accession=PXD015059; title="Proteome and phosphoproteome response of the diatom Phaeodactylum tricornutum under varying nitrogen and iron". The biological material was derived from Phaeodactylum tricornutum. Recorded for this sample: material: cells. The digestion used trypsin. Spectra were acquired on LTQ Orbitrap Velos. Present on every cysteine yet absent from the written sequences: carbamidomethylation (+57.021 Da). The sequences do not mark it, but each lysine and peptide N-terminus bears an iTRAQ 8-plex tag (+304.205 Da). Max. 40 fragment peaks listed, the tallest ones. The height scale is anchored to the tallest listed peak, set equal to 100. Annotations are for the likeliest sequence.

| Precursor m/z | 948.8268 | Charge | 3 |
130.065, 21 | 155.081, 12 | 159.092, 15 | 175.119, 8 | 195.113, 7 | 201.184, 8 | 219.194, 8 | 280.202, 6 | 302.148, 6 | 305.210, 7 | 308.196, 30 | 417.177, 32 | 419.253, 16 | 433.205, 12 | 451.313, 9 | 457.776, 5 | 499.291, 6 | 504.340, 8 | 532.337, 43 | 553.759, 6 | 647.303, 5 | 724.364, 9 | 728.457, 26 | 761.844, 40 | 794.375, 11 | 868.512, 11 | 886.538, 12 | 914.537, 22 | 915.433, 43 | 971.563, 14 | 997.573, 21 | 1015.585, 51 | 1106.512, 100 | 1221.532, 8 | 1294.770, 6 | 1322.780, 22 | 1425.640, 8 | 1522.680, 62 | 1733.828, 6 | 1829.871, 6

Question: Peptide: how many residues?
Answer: It contains 22 residues.

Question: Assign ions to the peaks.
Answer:
| m/z | ion |
|---|---|
| 433.205 | y3 +REE |
| 647.303 | y5 +VD |
| 794.375 | y6 +F |
| 1106.512 | y9 +PSQ |
| 553.759 | y9(2+) |
| 1221.532 | y10 +D |
| 1425.640 | y12 +GF |
| 1522.680 | y13 +P |
| 761.844 | y13(2+) |
| 1829.871 | y16 +PPI |
| 915.433 | y16(2+) |
| 419.253 | b1 +N |
| 532.337 | b2 +L |
| 728.457 | b4 +PV |
| 914.537 | b5 +W |
| 1015.585 | b6 +T |
| 1322.780 | b9 +PPI |
| 997.573 | b6-18 |
| 504.340 | a2 |
| 155.081 | int. PG |
| 195.113 | int. PP |
| 302.148 | int. PGF |
| 308.196 | int. PPI |
| 417.177 | int. PGFD |
| 159.092 | imm(W) |
| 305.210 | intact tag |

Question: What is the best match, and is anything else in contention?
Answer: {"NLPVWTPPIPGFDPSQFVDREE": "99%"}

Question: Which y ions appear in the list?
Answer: y3, y5, y6, y9, y10, y12, y13 and y16.

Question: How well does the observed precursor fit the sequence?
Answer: Theoretical m/z = 948.8218, thus error = +5.2 ppm.